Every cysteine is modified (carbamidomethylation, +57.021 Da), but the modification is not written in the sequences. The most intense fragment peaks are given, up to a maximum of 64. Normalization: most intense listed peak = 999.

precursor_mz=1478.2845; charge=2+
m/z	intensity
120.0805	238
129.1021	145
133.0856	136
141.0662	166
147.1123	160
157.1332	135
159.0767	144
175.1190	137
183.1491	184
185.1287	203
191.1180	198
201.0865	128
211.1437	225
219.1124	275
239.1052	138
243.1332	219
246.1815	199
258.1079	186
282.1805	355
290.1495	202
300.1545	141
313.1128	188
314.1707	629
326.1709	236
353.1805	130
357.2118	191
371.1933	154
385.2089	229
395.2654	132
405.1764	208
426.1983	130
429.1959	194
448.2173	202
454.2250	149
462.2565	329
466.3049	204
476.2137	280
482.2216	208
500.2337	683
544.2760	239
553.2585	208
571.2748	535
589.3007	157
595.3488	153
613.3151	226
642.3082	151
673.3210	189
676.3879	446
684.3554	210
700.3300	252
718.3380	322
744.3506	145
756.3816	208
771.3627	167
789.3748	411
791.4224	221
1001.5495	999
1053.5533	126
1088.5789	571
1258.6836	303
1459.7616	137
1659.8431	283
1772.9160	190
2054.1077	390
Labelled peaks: y1 +K = 147.1123, y2 +V = 246.1815, y4 +SE = 462.2565, y6 +TL = 676.3879, y7 +D = 791.4224, y9 +PI = 1001.5495, y10 +S = 1088.5789, y12 +GL = 1258.6836, y14 +NS = 1459.7616, y16 +AE = 1659.8431, y17 +L = 1772.9160, y20 +PLA = 2054.1077, b2 +AF = 219.1124, b3 +A = 290.1495, b4 +D = 405.1764, b5 +A = 476.2137, b6 +L = 589.3007, b7 +E = 718.3380, b8 +A = 789.3748, y1-H2O = 129.1021, y3-H2O = 357.2118, b7-H2O = 700.3300, b8-H2O = 771.3627, a2 = 191.1180, a5 = 448.2173, internal AL-CO = 157.1332, internal IP-CO = 183.1491, internal AL = 185.1287, internal EA = 201.0865, internal IP = 211.1437, internal LE = 243.1332, internal ADA = 258.1079, internal AIP = 282.1805, internal DAL = 300.1545, internal ALE = 314.1707, internal PID = 326.1709, internal ADAL = 371.1933, internal ALEA = 385.2089, internal AIPL = 395.2654, internal DALE = 429.1959, internal PLALA = 466.3049, Imm-F = 120.0805
Suggested sequence: AFADALEAIPLALAENSGLSPIDTLSEVK
How sure: very strong
Modified residues: none
Chemical formula: C132H215N31O45
Intensity explained: 71%
Backbone bonds with an ion: 19 of 28
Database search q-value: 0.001
Precursor neutral mass: 2954.554 Da
Residues the ladder does not order: A1-F2, P10-A12, A14-E15, N16-S17, G18-L19, P21-I22, T24-L25, S26-E27

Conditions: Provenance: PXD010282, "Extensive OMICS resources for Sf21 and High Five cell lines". Species in the dataset: Spodoptera frugiperda and Trichoplusia ni. Conditions of this sample: strain: Sf21; material: cells; extract: tryptic peptides, high pH reversed-phase prefractionated; method: MaxQuant Andromeda peak list, HCD FTMS. Digested with trypsin. Processing: isotope clusters collapsed and converted to charge 1; other peaks left as measured.